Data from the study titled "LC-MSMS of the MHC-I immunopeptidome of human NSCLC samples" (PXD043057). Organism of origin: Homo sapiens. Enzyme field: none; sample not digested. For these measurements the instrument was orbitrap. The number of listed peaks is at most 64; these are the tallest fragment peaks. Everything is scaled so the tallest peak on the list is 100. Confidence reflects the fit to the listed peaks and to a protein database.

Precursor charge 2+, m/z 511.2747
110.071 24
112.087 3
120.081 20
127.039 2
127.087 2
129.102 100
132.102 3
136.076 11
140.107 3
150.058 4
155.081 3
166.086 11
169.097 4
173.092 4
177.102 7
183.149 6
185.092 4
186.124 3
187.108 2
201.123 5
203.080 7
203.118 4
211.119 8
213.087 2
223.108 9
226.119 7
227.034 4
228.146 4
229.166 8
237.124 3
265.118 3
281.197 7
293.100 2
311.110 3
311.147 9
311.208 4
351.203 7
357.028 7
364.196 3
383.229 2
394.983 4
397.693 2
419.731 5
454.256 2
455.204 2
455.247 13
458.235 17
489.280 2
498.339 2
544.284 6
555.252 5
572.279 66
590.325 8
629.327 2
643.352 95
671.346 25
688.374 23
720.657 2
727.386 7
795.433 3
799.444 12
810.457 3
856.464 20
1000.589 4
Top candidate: ARTENVKGF
Confidence: almost certain, 99%
Runners-up: none in contention
Modified residues: none
Monoisotopic mass: 1020.5352 Da
Mass error: -0.4 ppm
Cleavages seen: 6 of 8
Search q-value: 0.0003
Protein match: Uncharacterized protein KIAA0513 (KIAA0513, O60268)
Residues: 236-244
Taxon: Homo sapiens
Precursor neutral mass: 1020.535 Da
Ions assigned: a6 643.352, b5 572.279, b6 671.346, Imm-F 120.081, b8 856.464, b4 458.235, b7 799.444, y1 166.086, y2 223.108, b2-NH3 211.119, y3 351.203, a5 544.284, b8-H2O++ 419.731, b5-NH3 555.252, b2 228.146, Imm-R-NH3 112.087